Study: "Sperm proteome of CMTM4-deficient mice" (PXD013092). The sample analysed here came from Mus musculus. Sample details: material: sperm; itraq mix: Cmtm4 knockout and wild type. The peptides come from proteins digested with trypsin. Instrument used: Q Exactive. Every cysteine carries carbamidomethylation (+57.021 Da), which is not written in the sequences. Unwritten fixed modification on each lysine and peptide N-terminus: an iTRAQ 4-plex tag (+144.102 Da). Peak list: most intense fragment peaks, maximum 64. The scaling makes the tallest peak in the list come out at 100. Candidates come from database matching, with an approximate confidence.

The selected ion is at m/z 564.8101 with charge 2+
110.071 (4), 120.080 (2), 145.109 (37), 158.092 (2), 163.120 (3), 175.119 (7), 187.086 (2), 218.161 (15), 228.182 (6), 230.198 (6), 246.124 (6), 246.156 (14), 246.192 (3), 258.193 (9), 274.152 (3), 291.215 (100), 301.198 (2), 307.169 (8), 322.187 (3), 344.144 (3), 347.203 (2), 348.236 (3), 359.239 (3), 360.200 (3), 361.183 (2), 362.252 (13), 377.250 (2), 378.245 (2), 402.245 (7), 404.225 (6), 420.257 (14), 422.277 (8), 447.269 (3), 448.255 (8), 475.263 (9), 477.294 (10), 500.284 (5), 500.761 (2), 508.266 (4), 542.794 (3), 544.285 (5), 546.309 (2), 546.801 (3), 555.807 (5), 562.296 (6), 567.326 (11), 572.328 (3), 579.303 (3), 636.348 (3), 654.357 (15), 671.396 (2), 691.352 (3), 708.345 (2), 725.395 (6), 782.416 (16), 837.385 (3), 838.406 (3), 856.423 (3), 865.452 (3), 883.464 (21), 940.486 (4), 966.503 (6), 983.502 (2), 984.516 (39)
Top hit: TTGASFEK
Reliability: 0.99
Modified residues: only the fixed ones
Elemental formula: C44[13C]6H81N11[15N]2O16
Theoretical neutral mass: 1127.6066 Da
Precursor error: -0.9 ppm
Share of listed intensity explained: 60%
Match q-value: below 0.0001
Order not fixed by the main ion series: none
Annotation:
- 291.215: y1 +K
- 420.257: y2 +E
- 567.326: y3 +F
- 654.357: y4 +S
- 725.395: y5 +A
- 782.416: y6 +G
- 883.464: y7 +T
- 246.156: b1 +T
- 347.203: b2 +T
- 404.225: b3 +G
- 475.263: b4 +A
- 562.296: b5 +S
- 838.406: b7 +FE
- 402.245: y2-H2O
- 636.348: y4-H2O
- 865.452: y7-H2O
- 544.285: b5-H2O
- 691.352: b6-H2O
- 218.161: a1
- 447.269: a4
- 555.807: prec-H2O 2+
- 120.080: imm. F
- 145.109: tag ion